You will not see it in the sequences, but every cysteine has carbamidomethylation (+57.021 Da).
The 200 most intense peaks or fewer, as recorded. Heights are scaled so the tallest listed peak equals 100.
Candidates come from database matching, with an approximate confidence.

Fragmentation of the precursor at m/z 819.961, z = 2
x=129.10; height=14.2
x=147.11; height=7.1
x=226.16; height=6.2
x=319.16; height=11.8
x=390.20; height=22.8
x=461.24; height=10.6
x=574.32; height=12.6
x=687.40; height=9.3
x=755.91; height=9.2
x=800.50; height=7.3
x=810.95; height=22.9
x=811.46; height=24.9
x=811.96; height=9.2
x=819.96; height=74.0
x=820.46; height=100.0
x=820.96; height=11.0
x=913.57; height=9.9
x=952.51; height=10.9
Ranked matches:
- KPAEDGQLIILAAGDK, probability 0.99
Calculated mass: 1637.8988 Da
Matched intensity: 98%
Bonds covered: 10 of 15
Measured neutral mass: 1637.907 Da
Order not shown by the fragments: A3-Q7, G14-D15
Ion assignments:
y1	147.11
y3	319.16
y4	390.20
y5	461.24
y6	574.32
y8	800.50
y9	913.57
y15++	755.91
b2	226.16
b9	952.51
y1-H2O	129.10
parent-H2O++	810.95
parent-NH3++	811.46
parent++	819.96
parent-NH3++ iso1	811.96
parent++ iso1	820.46
parent++ iso2	820.96

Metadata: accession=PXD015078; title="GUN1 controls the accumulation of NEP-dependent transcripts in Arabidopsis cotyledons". Taxonomy: Arabidopsis thaliana. For digestion, trypsin was used. The measurements were made on Q Exactive.